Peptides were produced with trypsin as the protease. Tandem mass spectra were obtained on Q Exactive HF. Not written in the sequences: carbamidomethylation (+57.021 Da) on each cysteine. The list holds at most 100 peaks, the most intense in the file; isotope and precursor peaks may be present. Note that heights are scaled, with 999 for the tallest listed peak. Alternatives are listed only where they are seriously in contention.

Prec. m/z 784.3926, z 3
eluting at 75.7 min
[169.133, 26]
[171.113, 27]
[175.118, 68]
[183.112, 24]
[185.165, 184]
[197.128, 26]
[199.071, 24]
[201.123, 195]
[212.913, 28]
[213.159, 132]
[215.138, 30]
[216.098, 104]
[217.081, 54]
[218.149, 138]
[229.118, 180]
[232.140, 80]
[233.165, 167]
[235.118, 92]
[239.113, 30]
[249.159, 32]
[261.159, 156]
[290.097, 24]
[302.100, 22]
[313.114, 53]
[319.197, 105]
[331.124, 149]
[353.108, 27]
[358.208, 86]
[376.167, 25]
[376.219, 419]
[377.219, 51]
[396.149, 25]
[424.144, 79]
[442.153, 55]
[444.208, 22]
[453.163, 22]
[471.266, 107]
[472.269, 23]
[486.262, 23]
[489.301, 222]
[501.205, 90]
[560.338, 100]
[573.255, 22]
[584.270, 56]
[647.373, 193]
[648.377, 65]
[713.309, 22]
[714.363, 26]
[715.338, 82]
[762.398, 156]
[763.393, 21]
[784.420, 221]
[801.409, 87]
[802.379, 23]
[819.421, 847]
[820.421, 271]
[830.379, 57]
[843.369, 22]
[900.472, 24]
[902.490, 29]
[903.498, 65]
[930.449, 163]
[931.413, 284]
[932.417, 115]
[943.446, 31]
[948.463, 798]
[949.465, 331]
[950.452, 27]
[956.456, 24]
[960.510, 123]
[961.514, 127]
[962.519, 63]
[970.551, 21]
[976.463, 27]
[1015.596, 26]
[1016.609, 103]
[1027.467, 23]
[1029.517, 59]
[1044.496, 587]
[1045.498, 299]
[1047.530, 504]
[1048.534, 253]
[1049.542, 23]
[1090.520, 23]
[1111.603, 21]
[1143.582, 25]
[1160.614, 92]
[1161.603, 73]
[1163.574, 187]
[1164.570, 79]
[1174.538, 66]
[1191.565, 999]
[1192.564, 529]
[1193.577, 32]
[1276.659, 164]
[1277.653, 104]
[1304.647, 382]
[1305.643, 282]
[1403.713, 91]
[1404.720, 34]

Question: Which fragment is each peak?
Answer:
ion	m/z
y2 +AK	218.149
y3 +T	319.197
y4 +G	376.219
y5 +L	489.301
y6 +A	560.338
y7 +S	647.373
y8 +D	762.398
y9 +G	819.421
y10 +E	948.463
y11 +V	1047.530
y12 +I	1160.614
b2 +TN	216.098
b3 +D	331.124
b6 +VER	715.338
b8 +SE	931.413
b9 +L	1044.496
b10 +F	1191.565
b11 +I	1304.647
b12 +V	1403.713
y2-NH3	201.123
y4-H2O	358.208
y9-H2O	801.409
y10-H2O	930.449
y11-H2O	1029.517
y12-NH3	1143.582
b2-NH3	199.071
b3-H2O	313.114
b9-NH3	1027.467
b10-NH3	1174.538
a10	1163.574
a11	1276.659
internal LG	171.113
internal IV-CO	185.165
internal IV	213.159
internal SE	217.081
internal VE	229.118
internal LF-CO	233.165
internal LF	261.159
internal EGD	302.100
y4 isotope	377.219
y7 isotope	648.377
y9 isotope	820.421
b8 isotope	932.417
y10 isotope	949.465
b9 isotope	1045.498
y11 isotope	1048.534
y11 2nd isotope	1049.542
a10 isotope	1164.570
b10 isotope	1192.564
b10 2nd isotope	1193.577
a11 isotope	1277.653
b11 isotope	1305.643
b12 isotope	1404.720

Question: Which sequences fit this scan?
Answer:
  TNDVERSELFIVEGDSALGTAK: secure, 98%

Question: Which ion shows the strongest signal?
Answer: The ion at m/z 1191.565 is b10, corresponding to the first 10 residues (TNDVERSELF), charge 1+.

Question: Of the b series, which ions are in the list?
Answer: b2, b3, b6, b8, b9, b10, b11 and b12.

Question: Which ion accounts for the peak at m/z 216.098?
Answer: At m/z 216.098 the ion is b2, which denotes the first 2 residues (TN), charge 1+.

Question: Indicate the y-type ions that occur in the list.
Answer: y2, y3, y4, y5, y6, y7, y8, y9, y10, y11 and y12.